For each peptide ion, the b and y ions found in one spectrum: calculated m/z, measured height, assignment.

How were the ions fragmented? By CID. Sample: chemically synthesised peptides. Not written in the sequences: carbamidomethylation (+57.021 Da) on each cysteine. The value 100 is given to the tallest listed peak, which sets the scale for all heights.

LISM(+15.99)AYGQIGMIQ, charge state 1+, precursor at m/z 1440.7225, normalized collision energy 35
	448.22(1) "y4"
	561.31(1) "y5"
	689.37(2) "y6"
	695.34(2) "b6"
	746.39(9) "y7"
	752.36(2) "b7"
	880.42(21) "b8"
	909.45(7) "y8"
	980.49(3) "y9"
	993.51(38) "b9"
	1050.53(13) "b10"
	1127.52(2) "y10"
	1181.57(51) "b11"
	1214.55(13) "y11"
	1294.65(100) "b12"
	1327.64(1) "y12"

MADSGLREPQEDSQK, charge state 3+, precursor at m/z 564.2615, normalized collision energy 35
	181.61(1) "y3^2"
	203.08(8) "b2"
	239.12(1) "y4^2"
	275.17(1) "y2"
	318.11(5) "b3"
	362.20(3) "y3"
	366.18(1) "b7^2"
	367.67(1) "y6^2"
	405.14(3) "b4"
	416.20(4) "y7^2"
	430.70(2) "b8^2"
	462.17(2) "b5"
	477.23(2) "y4"
	479.23(1) "b9^2"
	480.72(1) "y8^2"
	543.26(3) "b10^2"
	575.25(1) "b6"
	606.27(2) "y5"
	607.78(1) "b11^2"
	615.31(7) "y10^2"
	643.82(21) "y11^2"
	665.29(3) "b12^2"
	687.34(28) "y12^2"
	708.81(1) "b13^2"
	731.35(1) "b7"
	734.33(1) "y6"
	744.85(100) "y13^2"
	772.84(2) "b14^2"
	780.37(53) "y14^2"
	831.38(2) "y7"
	860.39(2) "b8"
	960.43(1) "y8"
	1085.50(1) "b10"
	1214.55(1) "b11"
	1229.61(1) "y10"
	1329.57(1) "b12"

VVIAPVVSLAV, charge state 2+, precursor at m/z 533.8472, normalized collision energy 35
	189.12(18) "y2"
	199.14(22) "b2"
	302.21(3) "y3"
	312.23(11) "b3"
	383.27(22) "b4"
	389.24(75) "y4"
	480.32(5) "b5"
	488.31(22) "y5"
	579.39(16) "b6"
	587.38(2) "y6"
	678.45(100) "b7"
	684.43(34) "y7"
	755.47(20) "y8"
	765.49(8) "b8"
	868.55(18) "y9"
	878.57(39) "b9"
	949.61(35) "b10"

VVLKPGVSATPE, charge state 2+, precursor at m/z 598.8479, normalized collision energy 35
	199.14(3) "b2"
	245.11(53) "y2"
	312.23(4) "b3"
	346.16(5) "y3"
	347.24(1) "b7^2"
	390.75(1) "b8^2"
	417.20(1) "y4"
	426.27(1) "b9^2"
	440.32(6) "b4"
	443.24(1) "y9^2"
	476.79(5) "b10^2"
	499.78(12) "y10^2"
	504.23(5) "y5"
	525.32(4) "b11^2"
	537.38(1) "b5"
	549.31(1) "y11^2"
	603.30(1) "y6"
	660.32(1) "y7"
	693.47(11) "b7"
	757.37(21) "y8"
	780.50(2) "b8"
	851.53(8) "b9"
	885.47(6) "y9"
	952.58(100) "b10"
	998.55(9) "y10"
	1049.64(1) "b11"
	1097.62(1) "y11"

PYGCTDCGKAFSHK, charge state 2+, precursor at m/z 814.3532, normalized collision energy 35
	261.12(9) "b2"
	284.17(7) "y2"
	318.14(14) "b3"
	371.20(21) "y3"
	387.72(2) "y7^2"
	467.73(1) "y8^2"
	478.18(12) "b4"
	518.27(26) "y4"
	520.20(1) "b9^2"
	575.77(4) "y10^2"
	579.22(5) "b5"
	589.31(47) "y5"
	655.78(7) "y11^2"
	684.30(95) "y12^2"
	694.25(90) "b6"
	717.40(10) "y6"
	741.30(94) "b13^2"
	765.83(38) "y13^2"
	774.43(24) "y7"
	854.28(10) "b7"
	911.30(4) "b8"
	934.46(100) "y8"
	1039.40(41) "b9"
	1049.48(24) "y9"
	1110.43(17) "b10"
	1150.53(27) "y10"
	1257.50(31) "b11"
	1310.56(7) "y11"
	1344.53(26) "b12"
	1367.58(18) "y12"
	1481.59(8) "b13"
	1530.65(4) "y13"

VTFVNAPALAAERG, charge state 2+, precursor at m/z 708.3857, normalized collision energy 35
	201.12(1) "b2"
	232.14(1) "y2"
	344.19(1) "y7^2"
	348.19(5) "b3"
	361.18(5) "y3"
	392.72(1) "y8^2"
	428.24(1) "y9^2"
	432.22(15) "y4"
	447.26(8) "b4"
	485.26(1) "y10^2"
	503.26(12) "y5"
	534.79(2) "y11^2"
	561.30(7) "b5"
	608.33(15) "y12^2"
	616.34(9) "y6"
	632.34(23) "b6"
	658.85(3) "y13^2"
	670.87(8) "b13^2"
	687.38(2) "y7"
	729.39(1) "b7"
	784.43(100) "y8"
	800.43(2) "b8"
	855.47(29) "y9"
	913.51(5) "b9"
	969.51(53) "y10"
	984.55(6) "b10"
	1055.59(2) "b11"
	1068.58(12) "y11"
	1184.63(1) "b12"
	1215.65(4) "y12"
	1316.70(1) "y13"

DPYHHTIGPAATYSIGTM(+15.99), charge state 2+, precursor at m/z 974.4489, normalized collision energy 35
	324.12(5) "y3"
	376.15(1) "b3"
	437.21(5) "y4"
	509.74(1) "b9^2"
	513.21(2) "b4"
	524.24(7) "y5"
	545.26(2) "b10^2"
	580.78(2) "b11^2"
	631.30(2) "b12^2"
	650.27(4) "b5"
	687.30(5) "y6"
	712.83(6) "b13^2"
	718.35(1) "y14^2"
	751.32(5) "b6"
	756.35(5) "b14^2"
	786.88(7) "y15^2"
	788.35(7) "y7"
	812.89(16) "b15^2"
	841.40(14) "b16^2"
	859.39(6) "y8"
	864.40(18) "b7"
	868.41(8) "y16^2"
	891.93(14) "b17^2"
	916.94(100) "y17^2"
	921.42(8) "b8"
	930.42(1) "y9"
	1018.47(1) "b9"
	1027.48(7) "y10"
	1084.50(21) "y11"
	1089.51(6) "b10"
	1160.55(13) "b11"
	1197.58(3) "y12"
	1261.60(5) "b12"
	1298.63(2) "y13"
	1424.66(10) "b13"
	1435.69(2) "y14"
	1511.69(5) "b14"
	1572.75(1) "y15"
	1624.78(10) "b15"
	1681.80(2) "b16"
	1735.81(1) "y16"
	1782.84(1) "b17"

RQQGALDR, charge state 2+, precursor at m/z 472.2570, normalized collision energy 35
	175.12(43) "y1"
	271.15(1) "b5^2"
	285.17(2) "b2"
	290.15(3) "y2"
	330.18(3) "y6^2"
	385.20(13) "b7^2"
	394.21(13) "y7^2"
	403.23(5) "y3"
	413.23(11) "b3"
	531.29(7) "y5"
	541.28(15) "b5"
	654.37(13) "b6"
	659.35(6) "y6"
	769.40(100) "b7"
	787.41(13) "y7"